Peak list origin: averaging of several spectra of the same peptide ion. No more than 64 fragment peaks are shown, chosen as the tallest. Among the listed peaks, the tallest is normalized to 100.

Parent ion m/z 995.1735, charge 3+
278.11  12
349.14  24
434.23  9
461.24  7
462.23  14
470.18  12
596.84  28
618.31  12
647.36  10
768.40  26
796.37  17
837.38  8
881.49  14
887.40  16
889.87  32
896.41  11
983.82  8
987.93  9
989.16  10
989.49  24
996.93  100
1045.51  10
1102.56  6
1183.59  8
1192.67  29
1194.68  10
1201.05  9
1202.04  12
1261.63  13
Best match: YNAIGVYLHNAGGGDSTTPTLLGHLGAWK (prob. 90%)
Modifications: none | Molecular formula: C135H203N37O40 | Theoretical neutral mass: 2982.4988 Da | Backbone bonds with an ion: 10 of 28
Peaks accounted for:
b2 278.11
b3 349.14
a4 434.23
y4 461.24
b4 462.23
y11²⁺ 596.84
b6 618.31
y12²⁺ 647.36
y7 768.40
b17-NH3²⁺ 837.38
y8 881.49
b18-H2O²⁺ 887.40
b18²⁺ 896.41
parent-H2O³⁺ 989.16
parent-NH3³⁺ 989.49
y21²⁺ 1045.51
y23²⁺ 1183.59
y11 1192.67
y25²⁺ 1261.63

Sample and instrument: The sample analysed here came from Zea mays. How were the ions fragmented? By CID.